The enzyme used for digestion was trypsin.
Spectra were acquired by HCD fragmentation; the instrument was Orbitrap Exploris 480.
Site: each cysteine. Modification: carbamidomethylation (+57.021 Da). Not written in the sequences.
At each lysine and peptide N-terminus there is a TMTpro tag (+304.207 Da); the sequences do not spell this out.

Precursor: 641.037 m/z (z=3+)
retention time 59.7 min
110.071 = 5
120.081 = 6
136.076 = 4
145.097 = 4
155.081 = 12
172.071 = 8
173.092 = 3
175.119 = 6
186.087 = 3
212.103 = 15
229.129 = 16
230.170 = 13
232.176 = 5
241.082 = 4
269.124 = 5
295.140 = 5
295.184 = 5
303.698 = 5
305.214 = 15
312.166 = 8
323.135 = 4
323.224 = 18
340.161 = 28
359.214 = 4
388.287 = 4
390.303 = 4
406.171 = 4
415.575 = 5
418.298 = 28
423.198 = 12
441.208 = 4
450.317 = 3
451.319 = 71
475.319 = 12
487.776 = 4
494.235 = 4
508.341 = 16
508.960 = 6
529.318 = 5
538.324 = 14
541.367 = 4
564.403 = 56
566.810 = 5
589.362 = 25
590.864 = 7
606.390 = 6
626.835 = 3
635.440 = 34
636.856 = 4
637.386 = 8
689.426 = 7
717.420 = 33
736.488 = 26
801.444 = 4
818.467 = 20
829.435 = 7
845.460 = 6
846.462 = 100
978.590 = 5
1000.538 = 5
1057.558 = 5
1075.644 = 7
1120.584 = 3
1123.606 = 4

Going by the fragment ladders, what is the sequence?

From precursor m/z 641.037 and charge 3+, the neutral mass comes to 1920.089 Da.

y ions in order from the C-terminus, measured from water plus a proton (19.018):
y1 451.319: +432.301 = K(+304.21)
y2 564.403: +113.084 = L/I
y3 635.440: +71.037 = A
y4 736.488: +101.048 = T
y 978.590: +242.102 = a gap that fits N + Q (order open)
y 1075.644: +97.054 = P
MH+ exceeds the last y ion by 845.45, corresponding to a stretch of undetermined residues

b ladder from the N-terminus, baseline proton = 1.007:
b1 418.298: +417.291 = L/I with the terminal +304.21
b2 475.319: +57.021 = G
b3 589.362: +114.043 = N
b4 717.420: +128.058 = Q
b5 846.462: +129.042 = E
b7 1000.538: +154.076 = a gap that fits G + P (order open)
b8 1057.558: +57.020 = G

From b 1000.538, y 978.590 and the neutral mass: 57.02 = G
From b 1057.558, y 736.488 and the neutral mass: 128.06 = Q

The peptide LGNQEPGGQTALK is the match, with a theoretical mass of 1920.093 Da. Note that the steps do not separate L from I.

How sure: 99%
Ion assignments:
- 846.46: b_5
- 451.32: y_1
- 564.40: y_2
- 635.44: y_3
- 717.42: b_4
- 340.16: internal-PGGQ
- 418.30: b_1
- 736.49: y_4
- 589.36: b_3
- 818.47: a_5
- 212.10: internal-PGG
- 305.21: intact tag
- 538.32: y_8++
- 475.32: b_2
- 155.08: internal-PG
- 172.07: internal-GN
- 1075.64: y_8
- 829.44: b_5-NH3
- 689.43: a_4
- 1057.56: b_8
- 1000.54: b_7
- 529.32: y_8-H2O++
- 978.59: y_7
- 145.10: internal-TA-CO
- 441.21: internal-PGGQT
- 390.30: a_1
- 173.09: internal-TA
- 186.09: internal-GQ